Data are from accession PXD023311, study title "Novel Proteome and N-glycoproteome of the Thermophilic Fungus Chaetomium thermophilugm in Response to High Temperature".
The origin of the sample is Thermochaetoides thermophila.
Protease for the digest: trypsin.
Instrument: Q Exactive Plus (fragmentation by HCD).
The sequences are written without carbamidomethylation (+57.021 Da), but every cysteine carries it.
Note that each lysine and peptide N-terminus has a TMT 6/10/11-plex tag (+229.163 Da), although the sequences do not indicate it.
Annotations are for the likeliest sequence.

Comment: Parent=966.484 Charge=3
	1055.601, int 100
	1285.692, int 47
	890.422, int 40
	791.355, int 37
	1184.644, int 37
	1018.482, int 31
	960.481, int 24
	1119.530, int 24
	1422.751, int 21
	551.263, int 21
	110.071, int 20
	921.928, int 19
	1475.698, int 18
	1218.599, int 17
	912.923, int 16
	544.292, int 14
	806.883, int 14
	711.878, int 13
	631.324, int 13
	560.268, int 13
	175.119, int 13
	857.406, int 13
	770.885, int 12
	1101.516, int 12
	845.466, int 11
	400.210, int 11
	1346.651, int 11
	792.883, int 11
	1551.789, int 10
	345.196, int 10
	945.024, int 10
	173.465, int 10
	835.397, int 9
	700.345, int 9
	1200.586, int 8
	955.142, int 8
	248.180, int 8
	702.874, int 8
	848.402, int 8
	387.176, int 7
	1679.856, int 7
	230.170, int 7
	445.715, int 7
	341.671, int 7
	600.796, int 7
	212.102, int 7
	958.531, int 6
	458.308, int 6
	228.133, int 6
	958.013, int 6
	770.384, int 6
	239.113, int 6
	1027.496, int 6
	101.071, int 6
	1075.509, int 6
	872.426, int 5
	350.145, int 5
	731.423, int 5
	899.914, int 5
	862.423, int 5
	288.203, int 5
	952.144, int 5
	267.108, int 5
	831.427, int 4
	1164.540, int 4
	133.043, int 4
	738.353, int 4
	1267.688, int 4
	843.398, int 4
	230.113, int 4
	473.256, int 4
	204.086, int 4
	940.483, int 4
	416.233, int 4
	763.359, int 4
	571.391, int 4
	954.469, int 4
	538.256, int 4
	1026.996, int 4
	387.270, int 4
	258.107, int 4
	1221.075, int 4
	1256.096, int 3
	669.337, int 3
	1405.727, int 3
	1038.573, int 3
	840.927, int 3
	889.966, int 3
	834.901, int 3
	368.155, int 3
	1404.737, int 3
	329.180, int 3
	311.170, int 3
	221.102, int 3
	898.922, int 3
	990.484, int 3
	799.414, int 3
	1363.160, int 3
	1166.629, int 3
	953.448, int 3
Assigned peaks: 175.119 (y1); 288.203 (y2); 387.270 (y3); 458.308 (y4); 571.391 (y5); 731.423 (y6); 845.466 (y7); 1055.601 (y9); 1184.644 (y10); 1285.692 (y11); 1422.751 (y12); 711.878 (y12 2+); 1551.789 (y13); 1679.856 (y14); 889.966 (y15 2+); 940.483 (y16 2+); 345.196 (b1); 416.233 (b2); 473.256 (b3); 544.292 (b4); 631.324 (b5); 791.355 (b6); 890.422 (b7); 1018.482 (b8); 1119.530 (b9); 1218.599 (b10); 1346.651 (b11); 1475.698 (b12); 806.883 (b13 2+); 857.406 (b14 2+); 921.928 (b15 2+); 1026.996 (b17 2+); 1256.096 (b21 2+); 1038.573 (y9-NH3); 1166.629 (y10-H2O); 1267.688 (y11-H2O); 1404.737 (y12-H2O); 1405.727 (y12-NH3); 702.874 (y12-H2O 2+); 831.427 (y14-H2O 2+); 1101.516 (b9-H2O); 1200.586 (b10-H2O); 848.402 (b14-H2O 2+); 912.923 (b15-H2O 2+); 1075.509 (b18-NH3 2+); 763.359 (a6); 862.423 (a7); 990.484 (a8); 960.481 (precursor-H2O 3+); 212.102 (internal-QT-H2O); 221.102 (internal-HT-H2O); 228.133 (internal-VQ); 230.113 (internal-QT); 239.113 (internal-HT); 258.107 (internal-QE); 267.108 (internal-EH); 311.170 (internal-VQT-H2O); 329.180 (internal-VQT); 350.145 (internal-EHT-H2O); 368.155 (internal-EHT); 669.337 (internal-PINCIA); 101.071 (imm. Q); 110.071 (imm. H); 133.043 (imm. C(cam)); 230.170 (tag ion); 1027.496 (b17 2+ M+1)
Proposed sequence: DAGASCVQTVQEHTEPINCIAVLR
Match confidence: very strong, 99%
PTMs: only the fixed ones
Formula: C118[13C]4H202N35[15N]O41S2
Monoisotopic mass: 2896.4374 Da
Cleavages seen: 22 of 23
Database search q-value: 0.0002
Source protein: Elongator complex protein 2 (CTHT_0062040, G0SE12)
Species: Chaetomium thermophilum
Precursor neutral mass: 2896.430 Da
Stretches of unproven order: P16-I17